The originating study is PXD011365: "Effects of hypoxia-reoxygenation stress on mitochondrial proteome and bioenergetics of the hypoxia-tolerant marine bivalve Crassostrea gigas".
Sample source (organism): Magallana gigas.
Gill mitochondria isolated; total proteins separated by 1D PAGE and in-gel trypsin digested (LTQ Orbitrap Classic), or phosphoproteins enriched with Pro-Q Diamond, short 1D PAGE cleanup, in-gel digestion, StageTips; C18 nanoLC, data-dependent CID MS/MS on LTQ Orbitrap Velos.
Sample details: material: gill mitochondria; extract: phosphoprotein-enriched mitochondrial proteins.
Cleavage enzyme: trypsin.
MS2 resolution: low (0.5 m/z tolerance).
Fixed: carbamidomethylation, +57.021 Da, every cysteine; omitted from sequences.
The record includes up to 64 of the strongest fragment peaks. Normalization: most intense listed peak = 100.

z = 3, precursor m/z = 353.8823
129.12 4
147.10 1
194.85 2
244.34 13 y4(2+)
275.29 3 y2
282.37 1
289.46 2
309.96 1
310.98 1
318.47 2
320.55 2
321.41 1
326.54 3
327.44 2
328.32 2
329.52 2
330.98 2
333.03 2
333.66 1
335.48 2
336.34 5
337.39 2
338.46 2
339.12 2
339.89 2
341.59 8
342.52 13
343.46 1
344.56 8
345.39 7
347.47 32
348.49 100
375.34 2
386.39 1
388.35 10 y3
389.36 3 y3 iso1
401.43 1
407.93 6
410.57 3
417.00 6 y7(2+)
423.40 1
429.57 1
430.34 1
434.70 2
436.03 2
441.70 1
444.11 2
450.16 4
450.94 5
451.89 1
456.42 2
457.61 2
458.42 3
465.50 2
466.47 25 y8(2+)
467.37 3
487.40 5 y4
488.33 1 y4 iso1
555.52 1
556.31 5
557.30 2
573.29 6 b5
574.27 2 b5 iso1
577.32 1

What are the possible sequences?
{"KVESEVLKK": "fairly confident"}

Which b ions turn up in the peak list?
b5.

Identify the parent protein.
long-chain-fatty-acid--CoA ligase (A0A8W8IL50), residues 606 to 614 (not unique: other genes encoding it, 1).